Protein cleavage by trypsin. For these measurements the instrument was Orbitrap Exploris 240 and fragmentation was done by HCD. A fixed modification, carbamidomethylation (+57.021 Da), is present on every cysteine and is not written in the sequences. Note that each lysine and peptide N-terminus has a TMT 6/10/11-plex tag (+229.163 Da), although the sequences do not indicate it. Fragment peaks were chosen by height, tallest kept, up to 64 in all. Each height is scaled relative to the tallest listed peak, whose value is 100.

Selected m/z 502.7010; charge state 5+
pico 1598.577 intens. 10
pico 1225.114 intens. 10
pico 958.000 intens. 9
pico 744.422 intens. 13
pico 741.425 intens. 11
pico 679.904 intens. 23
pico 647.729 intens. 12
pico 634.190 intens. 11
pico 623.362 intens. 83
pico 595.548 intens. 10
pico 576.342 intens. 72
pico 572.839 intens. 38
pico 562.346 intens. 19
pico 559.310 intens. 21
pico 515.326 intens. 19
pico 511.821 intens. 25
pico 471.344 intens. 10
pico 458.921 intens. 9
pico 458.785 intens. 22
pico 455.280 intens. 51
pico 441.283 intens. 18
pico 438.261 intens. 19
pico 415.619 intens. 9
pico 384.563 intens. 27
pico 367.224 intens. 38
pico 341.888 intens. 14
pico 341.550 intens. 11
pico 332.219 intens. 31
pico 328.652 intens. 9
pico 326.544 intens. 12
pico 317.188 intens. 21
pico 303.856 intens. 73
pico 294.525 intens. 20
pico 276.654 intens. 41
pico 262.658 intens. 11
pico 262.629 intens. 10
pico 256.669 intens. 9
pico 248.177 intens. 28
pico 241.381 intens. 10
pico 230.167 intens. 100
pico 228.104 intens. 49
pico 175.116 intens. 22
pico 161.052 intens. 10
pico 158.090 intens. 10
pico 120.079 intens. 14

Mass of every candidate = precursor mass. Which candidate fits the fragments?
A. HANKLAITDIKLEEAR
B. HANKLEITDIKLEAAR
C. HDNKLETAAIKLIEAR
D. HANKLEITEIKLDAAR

Choose B, HANKLEITDIKLEAAR.

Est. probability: 0.99
Peak annotations:
158.090,y1-NH3
175.116,y1
230.167,intact tag
276.654,b3++
303.856,b4+++
317.188,y3
341.550,b5+++
341.888,b5+++ isotope
367.224,b1
384.563,b6+++
438.261,b2
455.280,b4++
458.785,y6++
471.344,int KL
511.821,b5++
515.326,y7++
559.310,y5
572.839,y8++
576.342,b6++
623.362,y9++
679.904,y10++
744.422,y11++